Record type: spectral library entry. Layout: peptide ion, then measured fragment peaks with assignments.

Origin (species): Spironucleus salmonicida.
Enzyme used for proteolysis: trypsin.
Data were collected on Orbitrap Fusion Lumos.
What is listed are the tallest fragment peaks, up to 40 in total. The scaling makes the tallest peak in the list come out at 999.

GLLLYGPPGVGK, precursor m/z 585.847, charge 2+
143.117 42 a2
154.802 28
171.112 147 b2
199.179 73
204.134 36 y2
239.174 61
249.158 32
269.248 32
284.195 401 b3
309.153 35 internal GPPG
334.173 56 internal LYG
397.278 42 b4
402.237 56
408.223 38 internal PPGVG
426.231 118
457.274 137 y5
536.313 41
554.327 597 y6
571.284 125
611.347 808 y7
624.466 43
692.138 43
774.409 999 y8
887.492 338 y9
970.296 55
970.409 109
970.499 56
Match probability: 0.99

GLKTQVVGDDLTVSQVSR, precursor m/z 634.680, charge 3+
129.102 99
143.117 35 a2
173.128 67 internal TV-CO
175.118 35 y1
201.123 48 internal TV
216.097 46 internal SQ
230.112 40 internal TQ
262.150 79 y2
288.081 55 internal GDD
315.164 32 internal VSQ
329.180 60 internal TQV
361.218 106 y3
387.149 70 internal VGDD
457.277 61 internal KTQV
484.202 41
489.276 182 y4
528.313 67 b5
549.808 21
554.737 38
556.342 42
576.308 999 y5
592.318 160
609.370 45 b6-H2O
627.379 254 b6
667.292 34
675.375 655 y6
726.447 144 b7
776.423 799 y7
843.417 49
889.504 76 y8
898.498 42 b9
1004.532 53 y9
1013.522 199 b10
1027.542 32
1108.474 62
1126.608 43 b11
1158.572 54 y11-H2O
1176.581 130 y11
1209.641 69 b12-H2O
1227.661 62 b12
Match probability: 0.99

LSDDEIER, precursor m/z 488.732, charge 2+
125.107 16
129.102 11
155.117 26
173.128 197 a2
175.118 125 y1
180.101 15
201.123 105 b2
203.066 13 internal SD
231.060 11 internal DD
245.076 31 internal DE
269.123 13
298.138 13 b3-H2O
304.160 66 y2
318.091 14 internal SDD
360.102 47 internal DDE
402.720 55
417.244 110 y3
418.024 15
447.134 30 internal SDDE
486.232 11
495.680 10
528.277 38 y4-H2O
546.286 223 y4
560.215 11 b5
594.295 46
630.354 12
661.312 316 y5
707.379 27
726.423 35
759.316 13 y6-NH3
776.339 648 y6
804.432 26
845.363 90 y7-H2O
863.371 999 y7
873.353 58
971.601 13
Match probability: 0.99

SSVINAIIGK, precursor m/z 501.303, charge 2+
120.080 43
122.081 327
129.065 69
129.101 56 y1-H2O
147.075 180 a2
167.469 39
175.070 235 b2
185.164 239 internal VI-CO
186.086 56 internal NA
187.106 44 y2-NH3
204.133 208 y2
212.163 60
213.158 55 internal VI
228.133 49 internal IN
256.127 507 b3-H2O
267.118 39
274.138 246 b3
299.170 645 internal INA
317.216 564 y3
327.200 63 internal VIN
384.258 83
387.095 72
398.237 78 internal VINA
412.252 212 internal INAI
430.298 156 y4
484.252 53
495.401 51
495.440 61
615.378 759 y6
628.862 61
634.826 49
728.461 999 y7
827.530 242 y8
970.967 57
Match probability: 0.99